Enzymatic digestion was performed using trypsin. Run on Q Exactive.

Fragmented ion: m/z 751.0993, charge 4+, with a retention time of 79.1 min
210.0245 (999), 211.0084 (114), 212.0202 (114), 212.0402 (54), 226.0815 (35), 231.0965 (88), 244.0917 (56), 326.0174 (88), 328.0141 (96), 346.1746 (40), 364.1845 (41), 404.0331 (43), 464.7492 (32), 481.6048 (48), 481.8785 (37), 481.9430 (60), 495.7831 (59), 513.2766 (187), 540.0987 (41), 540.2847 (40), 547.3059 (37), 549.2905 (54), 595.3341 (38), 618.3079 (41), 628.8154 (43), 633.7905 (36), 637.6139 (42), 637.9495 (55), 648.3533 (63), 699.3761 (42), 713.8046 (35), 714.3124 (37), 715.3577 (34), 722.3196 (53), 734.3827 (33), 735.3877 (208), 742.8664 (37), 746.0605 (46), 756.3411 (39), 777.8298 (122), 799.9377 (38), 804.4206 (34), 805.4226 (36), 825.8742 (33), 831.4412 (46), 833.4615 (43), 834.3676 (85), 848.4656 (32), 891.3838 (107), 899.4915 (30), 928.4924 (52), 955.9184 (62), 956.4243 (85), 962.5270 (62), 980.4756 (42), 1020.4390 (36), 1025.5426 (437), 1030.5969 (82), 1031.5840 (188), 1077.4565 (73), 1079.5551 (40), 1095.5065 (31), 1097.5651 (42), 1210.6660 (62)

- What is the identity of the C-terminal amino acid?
  V, that is, valine.

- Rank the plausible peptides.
  TEENKIQHN[+0.9840]GNC[+57.0215]QLNEENLSTKTEAV (high)

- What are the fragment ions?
  b2	231.10
y5	547.31
b11²⁺	633.79
b16³⁺	637.61
b16³⁺ M+1	637.95
y6	648.35
b12²⁺	713.80
b12²⁺ M+1	714.31
b6	715.36
y7	735.39
b19³⁺	756.34
b13²⁺	777.83
b14-NH3²⁺	825.87
y8-NH3	831.44
b14²⁺	834.37
y8	848.47
b15²⁺	891.38
b16²⁺	955.92
b16²⁺ M+1	956.42
y9	962.53
b8	980.48
b17²⁺	1020.44
b18²⁺	1077.46
b9	1095.51